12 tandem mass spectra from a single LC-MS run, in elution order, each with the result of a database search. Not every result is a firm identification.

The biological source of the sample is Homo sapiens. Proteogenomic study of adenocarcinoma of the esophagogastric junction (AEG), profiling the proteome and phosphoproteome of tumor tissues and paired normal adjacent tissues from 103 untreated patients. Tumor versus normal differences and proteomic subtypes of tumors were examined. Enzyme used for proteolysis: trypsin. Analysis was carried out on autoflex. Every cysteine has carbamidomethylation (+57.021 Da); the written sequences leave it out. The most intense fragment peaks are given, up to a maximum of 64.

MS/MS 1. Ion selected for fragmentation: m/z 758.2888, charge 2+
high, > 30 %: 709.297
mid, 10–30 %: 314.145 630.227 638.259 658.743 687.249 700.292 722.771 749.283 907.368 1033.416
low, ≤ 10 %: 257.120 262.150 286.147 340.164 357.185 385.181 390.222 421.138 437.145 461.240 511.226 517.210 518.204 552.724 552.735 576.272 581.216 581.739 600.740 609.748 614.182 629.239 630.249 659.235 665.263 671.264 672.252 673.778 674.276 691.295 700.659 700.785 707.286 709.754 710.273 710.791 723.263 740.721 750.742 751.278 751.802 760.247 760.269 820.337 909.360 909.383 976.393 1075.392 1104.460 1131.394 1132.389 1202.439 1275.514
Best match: AAGGGAGS[+79.9663]SEDDAQSR, 0.98
Taxon: Homo sapiens; Neutral mass: 1514.563 Da; Stretches of unproven order: G7-S8, A13-Q14, S15-R16
Peak annotations:
y2 +SR: 262.150
y4 +AQ: 461.240
y5 +D: 576.272
y6 +D: 691.295
y7 +E: 820.337
y8 +S: 907.368
y10 +GS[+79.9663]: 1131.394
y11 +A: 1202.439
y12 2+ +G: 630.227
y13 2+ +G: 658.743
y14 2+ +G: 687.249
y15 2+ +A: 722.771
b4: 257.120
b5 +G: 314.145
b6 +A: 385.181
y6-NH3: 674.276
y9-H3PO4: 976.393
y10-H3PO4: 1033.416
y10-H3PO4 2+: 517.210
y11-H3PO4: 1104.460
y11-H3PO4 2+: 552.735
y13-H3PO4 2+: 609.748
y14-H3PO4: 1275.514
y14-H3PO4 2+: 638.259
y15-H3PO4 2+: 673.778
b8-H3PO4: 511.226
a6: 357.185
precursor-H3PO4 2+: 709.297
precursor-H2O 2+: 749.283
y10 iso1: 1132.389

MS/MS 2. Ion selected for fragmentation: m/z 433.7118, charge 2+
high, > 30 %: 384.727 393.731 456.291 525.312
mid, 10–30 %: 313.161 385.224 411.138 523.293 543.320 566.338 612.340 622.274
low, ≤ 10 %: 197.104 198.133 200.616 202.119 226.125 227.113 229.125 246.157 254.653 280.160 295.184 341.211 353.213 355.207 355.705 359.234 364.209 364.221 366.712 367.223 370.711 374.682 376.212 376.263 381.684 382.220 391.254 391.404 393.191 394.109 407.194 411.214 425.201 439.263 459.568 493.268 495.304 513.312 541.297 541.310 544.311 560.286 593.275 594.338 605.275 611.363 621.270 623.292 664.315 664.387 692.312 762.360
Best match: SRS[+79.9663]PLAR, 0.99
Taxon: Homo sapiens; Neutral mass: 865.409 Da; Stretches of unproven order: S1-R2
Peak annotations:
y2 +AR: 246.157
y3 +L: 359.234
y4 +P: 456.291
y5 +S[+79.9663]: 623.292
b3 +SRS[+79.9663]: 411.138
b5 +PL: 621.270
b6 +A: 692.312
y2-NH3: 229.125
y4-NH3: 439.263
y5-H3PO4: 525.312
y5-H2O: 605.275
y6-NH3: 762.360
y6-H3PO4 2+: 341.211
y6-NH3 2+: 381.684
b2-NH3: 227.113
b3-H3PO4: 313.161
b3-NH3: 394.109
b5-H3PO4: 523.293
b6-H3PO4: 594.338
a6: 664.315
precursor-H3PO4 2+: 384.727
precursor-NH3 2+: 425.201

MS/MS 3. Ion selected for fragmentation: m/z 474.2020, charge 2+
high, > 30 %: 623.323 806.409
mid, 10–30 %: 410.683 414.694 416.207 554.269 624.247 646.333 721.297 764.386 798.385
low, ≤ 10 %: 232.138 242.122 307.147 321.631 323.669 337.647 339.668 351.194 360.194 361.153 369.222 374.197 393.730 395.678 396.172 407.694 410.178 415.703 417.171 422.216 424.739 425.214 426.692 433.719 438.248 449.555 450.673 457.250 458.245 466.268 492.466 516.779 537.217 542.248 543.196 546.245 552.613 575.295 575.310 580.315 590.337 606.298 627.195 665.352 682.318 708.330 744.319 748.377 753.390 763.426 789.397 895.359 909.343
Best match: EPPS[+79.9663]PQGR, 0.99
Taxon: Homo sapiens; Neutral mass: 946.389 Da; Stretches of unproven order: E1-P2, G7-R8
Peak annotations:
y2 +GR: 232.138
y3 +Q: 360.194
y4 +P: 457.250
y5 +S[+79.9663]: 624.247
y6 +P: 721.297
y6 2+: 361.153
y6-H3PO4: 623.323
precursor-H3PO4 2+: 425.214

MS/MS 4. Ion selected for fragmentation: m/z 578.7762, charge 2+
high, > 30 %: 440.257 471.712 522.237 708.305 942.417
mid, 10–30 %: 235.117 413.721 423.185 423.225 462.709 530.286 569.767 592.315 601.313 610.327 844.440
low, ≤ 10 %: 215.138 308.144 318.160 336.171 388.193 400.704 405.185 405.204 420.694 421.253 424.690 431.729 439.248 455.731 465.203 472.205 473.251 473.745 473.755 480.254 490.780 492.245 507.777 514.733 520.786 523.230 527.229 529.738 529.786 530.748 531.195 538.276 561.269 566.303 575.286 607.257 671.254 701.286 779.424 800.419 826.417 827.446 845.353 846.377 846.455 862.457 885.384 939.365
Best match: ITPHTS[+79.9663]PAPR, 0.95
Taxon: Homo sapiens; Neutral mass: 1155.538 Da; Stretches of unproven order: P7-A8, P9-R10
Peak annotations:
y4: 440.257
y5 +S[+79.9663]: 607.257
y6 +T: 708.305
y7 +H: 845.353
y7 2+: 423.185
y8 +P: 942.417
y8 2+: 471.712
y9 2+ +T: 522.237
b2 +IT: 215.138
b8: 885.384
y6-H3PO4: 610.327
y8-H3PO4: 844.440
y8-H2O 2+: 462.709
y9-H3PO4 2+: 473.251
precursor-H3PO4 2+: 529.786
precursor-H2O 2+: 569.767
int PH: 235.117
int PHTS[+79.9663]PA: 671.254

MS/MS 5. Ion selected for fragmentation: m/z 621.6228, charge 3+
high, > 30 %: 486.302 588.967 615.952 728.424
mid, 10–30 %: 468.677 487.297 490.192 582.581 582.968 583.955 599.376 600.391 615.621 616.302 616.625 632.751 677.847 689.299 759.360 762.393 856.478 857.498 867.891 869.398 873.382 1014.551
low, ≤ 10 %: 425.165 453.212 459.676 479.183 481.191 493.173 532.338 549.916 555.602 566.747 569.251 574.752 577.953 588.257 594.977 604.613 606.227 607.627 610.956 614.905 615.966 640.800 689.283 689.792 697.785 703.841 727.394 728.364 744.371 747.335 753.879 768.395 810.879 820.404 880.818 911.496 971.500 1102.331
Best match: KNSTGS[+79.9663]GHSAQELPTIR, 0.40; KNS[+79.9663]TGSGHSAQELPTIR, 0.35; KNST[+79.9663]GSGHSAQELPTIR, 0.20
Taxon: Homo sapiens; Neutral mass: 1861.847 Da
Peak annotations under the best match:
y4: 486.302
y5 +L: 599.376
y6 +E: 728.424
y7 +Q: 856.478
y9 +SA: 1014.551
y15 2+: 810.879
y16 2+ +N: 867.891
b8 2+: 425.165
b9 2+ +S: 468.677
b12 2+ +AQE: 632.751
b13 2+ +L: 689.299
b9-H2O 2+: 459.676
precursor-H3PO4 3+: 588.967
precursor-H2O 3+: 615.621
precursor-NH3 3+: 615.952

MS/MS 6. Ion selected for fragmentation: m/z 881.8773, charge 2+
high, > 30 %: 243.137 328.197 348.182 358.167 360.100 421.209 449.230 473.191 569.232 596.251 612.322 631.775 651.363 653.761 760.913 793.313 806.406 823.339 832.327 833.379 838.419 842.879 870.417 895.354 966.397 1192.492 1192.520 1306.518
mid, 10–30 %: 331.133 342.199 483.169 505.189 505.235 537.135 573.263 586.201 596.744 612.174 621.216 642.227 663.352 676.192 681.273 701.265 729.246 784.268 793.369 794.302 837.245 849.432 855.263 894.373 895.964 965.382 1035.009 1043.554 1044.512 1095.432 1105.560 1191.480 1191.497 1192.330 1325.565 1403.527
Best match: VLEDDPEATY[+79.9663]TTSGGK, 0.75; VLEDDPEAT[+79.9663]YTTSGGK, 0.15
Taxon: Homo sapiens; Neutral mass: 1761.740 Da
Peak annotations under the best match:
y4: 348.182
y5 +T: 449.230
y7 +Y[+79.9663]T: 793.313
y8 +T: 894.373
y9 +A: 965.382
y11 +PE: 1191.497
y11 2+: 596.251
y12 +D: 1306.518
y12 2+: 653.761
y15 2+ +LED: 832.327
b3 +VLE: 342.199
y13-H2O: 1403.527
y15-H2O 2+: 823.339
int EDD: 360.100

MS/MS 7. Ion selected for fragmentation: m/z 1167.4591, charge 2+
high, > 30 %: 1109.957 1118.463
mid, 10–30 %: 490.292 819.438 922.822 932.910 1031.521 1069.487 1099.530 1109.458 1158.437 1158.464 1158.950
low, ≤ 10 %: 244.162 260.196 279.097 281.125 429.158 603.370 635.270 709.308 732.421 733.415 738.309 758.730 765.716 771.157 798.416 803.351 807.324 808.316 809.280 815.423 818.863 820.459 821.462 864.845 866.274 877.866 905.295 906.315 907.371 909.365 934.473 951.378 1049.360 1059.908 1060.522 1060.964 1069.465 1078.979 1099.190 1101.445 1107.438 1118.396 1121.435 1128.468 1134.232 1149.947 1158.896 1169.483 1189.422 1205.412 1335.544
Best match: DTYSDRS[+79.9663]GSSS[+79.9663]PDSEITELK, 0.45; DTYSDRS[+79.9663]GSS[+79.9663]SPDSEITELK, 0.15; DTYSDRSGS[+79.9663]SS[+79.9663]PDSEITELK, 0.15; DTYS[+79.9663]DRSGSSS[+79.9663]PDSEITELK, 0.05
Taxon: Homo sapiens; Neutral mass: 2332.904 Da
Peak annotations under the best match:
y2 +LK: 260.196
y4 +TE: 490.292
y5 +I: 603.370
y6 +E: 732.421
y7 +S: 819.438
y8 +D: 934.473
y9 +P: 1031.521
y19 2+: 1109.957
b6: 738.309
b7 +S[+79.9663]: 905.295
b9 +GS: 1049.360
b15 2+: 866.274
b16 2+ +I: 922.822
y19-H3PO4 2+: 1060.964
y19-NH3 2+: 1101.445
b7-H3PO4: 807.324
b9-H3PO4: 951.378
b10-H2O: 1118.396
b11-H3PO4: 1205.412
precursor-H3PO4 2+: 1118.463
precursor-H2O 2+: 1158.464
precursor-NH3 2+: 1158.950
int PDSE: 429.158

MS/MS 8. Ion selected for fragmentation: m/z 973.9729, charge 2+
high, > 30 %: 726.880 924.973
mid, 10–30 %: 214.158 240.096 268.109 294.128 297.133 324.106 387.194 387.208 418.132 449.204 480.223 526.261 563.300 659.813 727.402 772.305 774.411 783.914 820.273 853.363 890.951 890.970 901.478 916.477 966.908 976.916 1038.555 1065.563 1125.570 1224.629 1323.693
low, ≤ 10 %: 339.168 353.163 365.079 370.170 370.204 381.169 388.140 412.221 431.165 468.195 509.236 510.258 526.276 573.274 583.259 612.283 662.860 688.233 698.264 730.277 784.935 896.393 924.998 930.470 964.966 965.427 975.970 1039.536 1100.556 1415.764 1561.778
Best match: S[+79.9663]SQIGAVVSHQSSVIPDR, 0.80; SS[+79.9663]QIGAVVSHQSSVIPDR, 0.05
Taxon: Homo sapiens; Neutral mass: 1945.931 Da
Peak annotations under the best match:
y3 +PDR: 387.194
y8: 901.478
y10 +SH: 1125.570
y11 +V: 1224.629
y12 +V: 1323.693
y3-NH3: 370.170
y15-NH3 2+: 774.411
b3-H2O: 365.079
b6-H3PO4: 526.261
precursor-H3PO4 2+: 924.973
precursor-H2O 2+: 964.966

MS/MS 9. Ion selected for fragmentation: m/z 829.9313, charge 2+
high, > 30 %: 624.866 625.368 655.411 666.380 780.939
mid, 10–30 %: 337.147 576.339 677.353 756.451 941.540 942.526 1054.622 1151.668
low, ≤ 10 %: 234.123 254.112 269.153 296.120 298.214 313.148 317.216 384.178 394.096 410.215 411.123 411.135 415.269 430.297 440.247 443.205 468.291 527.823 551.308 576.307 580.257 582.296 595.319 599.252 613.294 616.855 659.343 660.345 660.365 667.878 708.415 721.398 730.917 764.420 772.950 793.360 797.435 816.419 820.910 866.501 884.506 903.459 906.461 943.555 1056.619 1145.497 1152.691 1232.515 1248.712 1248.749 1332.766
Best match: TQT[+79.9663]PPLGQTPQLGLK, 0.85; T[+79.9663]QTPPLGQTPQLGLK, 0.15
Taxon: Homo sapiens; Neutral mass: 1657.848 Da; Stretches of unproven order: T1-T3, P10-Q11, G13-K15
Peak annotations under the best match:
y3 +GLK: 317.216
y4 +L: 430.297
y6 +PQ: 655.411
y7 +T: 756.451
y8 +Q: 884.506
y9 +G: 941.540
y10 +L: 1054.622
y10 2+: 527.823
y11 +P: 1151.668
y11 2+: 576.339
y12 +P: 1248.749
y12 2+: 624.866
b3 +TQT[+79.9663]: 411.123
y8-H2O: 866.501
y13-H3PO4 2+: 666.380
b3-H3PO4: 313.148
b3-NH3: 394.096
b7-H3PO4: 677.353
b9-H3PO4: 906.461
precursor-H3PO4 2+: 780.939
precursor-H2O 2+: 820.910
int TPQL: 440.247
y12 2+ iso1: 625.368

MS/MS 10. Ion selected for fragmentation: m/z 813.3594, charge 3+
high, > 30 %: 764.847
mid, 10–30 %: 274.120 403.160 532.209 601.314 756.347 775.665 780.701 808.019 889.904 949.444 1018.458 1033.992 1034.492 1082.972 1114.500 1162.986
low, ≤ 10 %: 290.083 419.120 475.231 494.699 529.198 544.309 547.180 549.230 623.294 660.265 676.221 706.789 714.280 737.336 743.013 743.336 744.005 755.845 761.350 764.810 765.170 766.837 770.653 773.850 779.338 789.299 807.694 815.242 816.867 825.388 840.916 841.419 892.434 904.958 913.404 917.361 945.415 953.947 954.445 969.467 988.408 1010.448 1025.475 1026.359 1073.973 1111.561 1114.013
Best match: ICEEQEQALQEMGLHLS[+79.9663]QSK, 0.50; ICEEQEQALQEMGLHLSQS[+79.9663]K, 0.45
Taxon: Homo sapiens; Neutral mass: 2437.056 Da
Peak annotations under the best match:
y4: 529.198
y6 +HL: 779.338
y7 +L: 892.434
y8 +G: 949.444
y8 2+: 475.231
y13 2+: 761.350
y14 2+ +Q: 825.388
y15 2+ +E: 889.904
y16 2+ +Q: 953.947
y17 2+ +E: 1018.458
y18 2+ +E: 1082.972
y19 2+ +C: 1162.986
y19 3+: 775.665
b2 +IC: 274.120
b3 +E: 403.160
b4 +E: 532.209
b5 +Q: 660.265
b6 +E: 789.299
b7 +Q: 917.361
b8 +A: 988.408
y5-H3PO4: 544.309
y10-H3PO4: 1111.561
y14-NH3 2+: 816.867
y15-H3PO4 2+: 840.916
y16-H3PO4 2+: 904.958
y16-NH3 2+: 945.415
y17-H3PO4 2+: 969.467
y18-H3PO4 2+: 1033.992
y18-H2O 2+: 1073.973
y19-H3PO4 2+: 1114.013
precursor-H3PO4 3+: 780.701
precursor-NH3 3+: 807.694
int CEE: 419.120
int CEEQ: 547.180
y15-H3PO4 2+ iso1: 841.419
y16 2+ iso1: 954.445
y18-H3PO4 2+ iso1: 1034.492

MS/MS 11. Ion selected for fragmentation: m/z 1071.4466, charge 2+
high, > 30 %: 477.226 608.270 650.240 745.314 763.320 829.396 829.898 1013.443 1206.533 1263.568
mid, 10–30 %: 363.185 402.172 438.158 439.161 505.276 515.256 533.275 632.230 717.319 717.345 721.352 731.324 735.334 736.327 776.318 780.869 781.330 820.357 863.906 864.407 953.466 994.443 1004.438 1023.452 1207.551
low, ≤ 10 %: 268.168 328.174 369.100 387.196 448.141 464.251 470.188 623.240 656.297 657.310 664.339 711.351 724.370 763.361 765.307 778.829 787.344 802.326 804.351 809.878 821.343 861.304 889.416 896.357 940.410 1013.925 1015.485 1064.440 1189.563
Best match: DDSS[+79.9663]PPSLGPDCLIMNSEK, 0.95
Taxon: Homo sapiens; Neutral mass: 2140.879 Da; Stretches of unproven order: D2-S4, P6-L8, P10-L13, S17-K19
Peak annotations:
y3 +SEK: 363.185
y4 +N: 477.226
y5 +M: 608.270
y6 +I: 721.352
y10: 1206.533
y11 +G: 1263.568
y14 2+ +PSL: 780.869
y15 2+ +P: 829.396
y18 2+ +DSS[+79.9663]: 1013.925
y16-H3PO4 2+: 863.906
b8-H3PO4: 781.330
b8-H2O: 861.304
y15 2+ iso1: 829.898
y16-H3PO4 2+ iso1: 864.407

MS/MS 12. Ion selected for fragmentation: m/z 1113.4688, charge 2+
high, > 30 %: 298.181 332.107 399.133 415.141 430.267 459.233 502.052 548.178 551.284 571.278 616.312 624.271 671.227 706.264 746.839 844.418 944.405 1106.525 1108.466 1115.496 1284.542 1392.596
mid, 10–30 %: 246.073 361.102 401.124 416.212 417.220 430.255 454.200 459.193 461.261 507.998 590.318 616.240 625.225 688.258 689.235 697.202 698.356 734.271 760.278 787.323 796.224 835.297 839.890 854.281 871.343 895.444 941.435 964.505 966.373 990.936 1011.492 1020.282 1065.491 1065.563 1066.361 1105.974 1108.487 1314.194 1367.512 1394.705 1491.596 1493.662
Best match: DESTDWPLSSPS[+79.9663]PMDAPSVK, 0.70; DESTDWPLSS[+79.9663]PSPMDAPSVK, 0.15
Taxon: Homo sapiens; Neutral mass: 2224.923 Da
Peak annotations under the best match:
y4: 430.267
y8: 844.418
y10 +PS[+79.9663]: 1108.466
y14 2+: 746.839
y15 2+ +W: 839.890
b3 +DES: 332.107
b5 +TD: 548.178
b6 +W: 734.271
b8 +PL: 944.405
y14-H3PO4: 1394.705
b4-H2O: 415.141
b12-H3PO4: 1284.542
a6: 706.264